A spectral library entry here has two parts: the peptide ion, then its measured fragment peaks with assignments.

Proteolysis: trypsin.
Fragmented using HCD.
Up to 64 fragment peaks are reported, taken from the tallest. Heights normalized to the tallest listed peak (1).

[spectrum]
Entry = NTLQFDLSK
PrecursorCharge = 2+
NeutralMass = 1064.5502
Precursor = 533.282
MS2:
110.072:0.26
120.081:0.83 "imm F"
129.066:0.25
129.103:1.00 "y1-H2O"
130.087:0.41 "y1-NH3"
136.076:0.92
143.082:0.42
143.118:0.26
147.113:0.51 "y1"
157.098:0.13
157.134:0.17
171.077:0.54
171.114:0.12
173.129:0.10 "int LS-CO"
175.119:0.45
185.165:0.20
187.145:0.99 "int TL-CO"
188.104:0.85 "a2"
197.130:0.27 "int TL-H2O"
198.088:0.42 "b2-H2O"
199.181:0.30
201.124:0.29 "int LS"
215.140:0.34 "int TL"
216.099:0.67 "b2"
216.137:0.22 "y2-H2O"
223.109:0.18
225.124:0.15
226.120:0.12
229.120:0.12 "int DL"
234.146:0.56 "y2"
242.151:0.33 "int LQ"
244.166:0.16
251.104:0.13
255.147:0.11
283.178:0.14
284.160:0.13
289.163:0.13
311.173:0.21 "b3-H2O"
347.231:0.41 "y3"
373.154:0.12
374.137:0.11
391.160:0.20 "int QFD"
462.256:0.31 "y4"
487.223:0.11
504.246:0.15 "int LQFD"
589.320:0.15
609.327:0.70 "y5"
619.325:0.12
680.377:0.11
719.371:0.21 "y6-H2O"
720.358:0.62 "y6-NH3"
735.356:0.12
736.357:0.16
737.382:0.67 "y6"
822.384:0.21
838.378:0.14
848.435:0.11
849.447:0.22
850.463:0.67 "y7"
851.455:0.30
852.426:0.25
881.422:0.14
951.495:0.15
961.501:0.12
Confidence: 99%

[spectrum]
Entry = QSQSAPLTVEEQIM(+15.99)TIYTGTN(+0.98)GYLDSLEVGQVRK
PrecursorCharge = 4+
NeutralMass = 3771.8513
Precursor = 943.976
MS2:
120.081:0.23
129.067:0.17
129.102:0.22 "y1-H2O"
136.076:0.58 "imm Y"
147.113:0.18 "y1"
187.145:0.17
201.125:0.20 "int TV"
216.100:0.26 "b2"
229.120:0.19 "int VE"
231.079:0.21 "int M(+15.99)T-H2O"
249.092:0.33 "int M(+15.99)T"
258.110:0.17 "int EQ"
265.120:0.19 "int YT"
294.183:0.20 "y5(2+)"
303.214:0.19 "y2"
309.121:0.20
312.192:0.21 "int PLT"
327.133:0.19 "b3-NH3"
344.163:0.43 "b3"
362.177:0.25 "int IM(+15.99)T"
369.141:0.18 "int EEQ-H2O"
387.151:0.22 "int EEQ"
396.153:0.39
414.164:0.17 "b4-NH3"
466.206:0.24
467.191:0.33
484.217:0.62 "b5-H2O"
485.207:0.20 "b5-NH3"
502.226:0.57 "b5"
540.306:0.21 "int PLTVE"
587.365:0.80 "y5"
686.439:0.53 "y6"
687.431:0.18
732.398:0.54 "y13(2+)"
789.910:0.45 "y14(2+)"
795.403:0.27 "b8-H2O"
797.401:0.43
813.404:0.25 "b8"
815.475:0.55 "y7"
829.383:0.17
840.435:0.19 "y15(2+)"
868.945:0.70 "y16(2+)"
894.471:0.28 "b9-H2O"
910.474:0.40 "y17-H2O(2+)"
912.483:0.29 "b9"
919.471:0.67 "y17(2+)"
928.564:0.26 "y8"
991.999:0.28 "y18-H2O(2+)"
1001.003:1.00 "y18(2+)"
1002.519:0.29
1015.597:0.74 "y9"
1041.519:0.18 "b10"
1057.550:0.34 "y19(2+)"
1058.525:0.26
1108.074:0.26 "y20(2+)"
1130.618:0.70 "y10"
1140.573:0.30
1181.584:0.19 "y21(2+)"
1243.703:0.44 "y11"
1298.628:0.20 "b12"
1406.739:0.21
1463.791:0.61 "y13"
1578.818:0.41 "y14"
1736.870:0.19 "y16"
Confidence: 90%

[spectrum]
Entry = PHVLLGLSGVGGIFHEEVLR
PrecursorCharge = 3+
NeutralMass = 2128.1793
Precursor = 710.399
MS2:
110.072:0.46 "imm H"
120.081:0.43 "imm F"
129.103:0.31
130.087:0.10
136.076:0.32
143.118:0.15 "int LG-CO"
147.113:0.19
159.077:0.06
159.093:0.09
166.062:0.24
169.134:0.13
171.114:0.11 "int LG"
171.150:0.09
173.130:0.08 "int LS-CO"
175.120:0.26 "y1"
183.150:0.14
185.166:0.07 "int VL-CO"
197.129:0.09
199.145:0.12
199.181:0.07 "int LL-CO"
201.124:0.14 "int LS"
207.125:0.08 "a2"
209.141:0.08 "int HV-CO"
211.145:0.06
212.104:0.34
213.161:0.09 "int VL"
225.768:0.09
227.177:0.06 "int LL"
229.121:0.08 "int EV"
235.120:1.00 "b2"
237.135:0.08 "int HV"
311.172:0.30
334.189:0.18 "b3"
350.103:0.07
378.215:0.07
380.194:0.17
391.714:0.10 "y6(2+)"
398.204:0.17
402.249:0.09
447.272:0.12 "b4"
465.244:0.12 "y7(2+)"
479.264:0.12
497.273:0.11
516.319:0.09 "y4"
578.813:0.10 "y10(2+)"
603.389:0.10
617.380:0.06 "b6"
631.356:0.15
645.367:0.15 "y5"
646.351:0.08
700.370:0.12 "y13(2+)"
730.433:0.07
782.419:0.21 "y6"
785.425:0.08 "y15(2+)"
785.923:0.12 "y15(2+) M+1"
827.477:0.27
841.964:0.08 "y16(2+)"
929.487:0.28 "y7"
1099.586:0.10 "y9"
1156.615:0.36 "y10"
1158.605:0.08
1312.708:0.10 "y12"
1399.743:0.18 "y13"
1400.722:0.12
Confidence: 99%